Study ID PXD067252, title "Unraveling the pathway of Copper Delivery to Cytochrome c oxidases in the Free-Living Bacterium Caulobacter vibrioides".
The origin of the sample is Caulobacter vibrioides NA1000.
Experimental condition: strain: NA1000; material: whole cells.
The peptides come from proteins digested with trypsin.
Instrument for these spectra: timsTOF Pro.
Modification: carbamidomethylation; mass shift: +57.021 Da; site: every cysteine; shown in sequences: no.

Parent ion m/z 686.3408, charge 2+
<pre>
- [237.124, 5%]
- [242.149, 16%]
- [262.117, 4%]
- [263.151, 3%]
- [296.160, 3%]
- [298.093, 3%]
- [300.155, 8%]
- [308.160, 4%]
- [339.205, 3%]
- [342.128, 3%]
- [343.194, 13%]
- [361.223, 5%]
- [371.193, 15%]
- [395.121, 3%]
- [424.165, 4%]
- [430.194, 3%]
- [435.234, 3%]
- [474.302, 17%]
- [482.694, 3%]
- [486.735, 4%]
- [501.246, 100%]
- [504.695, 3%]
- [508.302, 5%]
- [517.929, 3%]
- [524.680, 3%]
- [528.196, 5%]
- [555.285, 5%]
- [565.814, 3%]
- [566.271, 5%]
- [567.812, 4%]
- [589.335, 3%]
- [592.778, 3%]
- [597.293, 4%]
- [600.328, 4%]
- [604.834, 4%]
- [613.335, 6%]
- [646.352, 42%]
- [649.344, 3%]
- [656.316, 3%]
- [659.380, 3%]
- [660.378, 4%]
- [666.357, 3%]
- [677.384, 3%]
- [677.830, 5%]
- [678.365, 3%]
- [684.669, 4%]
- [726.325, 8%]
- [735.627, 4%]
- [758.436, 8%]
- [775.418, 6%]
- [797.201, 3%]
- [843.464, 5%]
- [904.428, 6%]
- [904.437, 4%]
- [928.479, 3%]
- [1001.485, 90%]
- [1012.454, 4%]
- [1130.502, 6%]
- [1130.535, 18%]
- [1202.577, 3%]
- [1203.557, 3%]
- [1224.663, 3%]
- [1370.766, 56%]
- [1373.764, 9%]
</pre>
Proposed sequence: GLAEPEEGDLVSR
Confidence: 99%
Molecular formula: C57H94N16O23 | Theoretical neutral mass: 1370.6678 Da | Mass error: -0.5 ppm | Matched intensity: 56% | Backbone bonds with an ion: 8 of 12 | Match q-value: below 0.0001 | Protein: Palmitoyl-protein thioesterase ABHD10, mitochondrial (CCNA_01105, A0A0H3C5J8) | Protein's organism: Caulobacter vibrioides | Observed mass: 1370.667 Da
Peak labels:
361.22: y3
474.30: y4
589.34: y5
646.35: y6
904.44: y8
1001.49: y9
501.25: y9++
1130.54: y10
242.15: b3
371.19: b4
597.29: b6
726.33: b7
592.78: y11-NH3++
677.83: precursor-NH3++
528.20: internal-PEEGD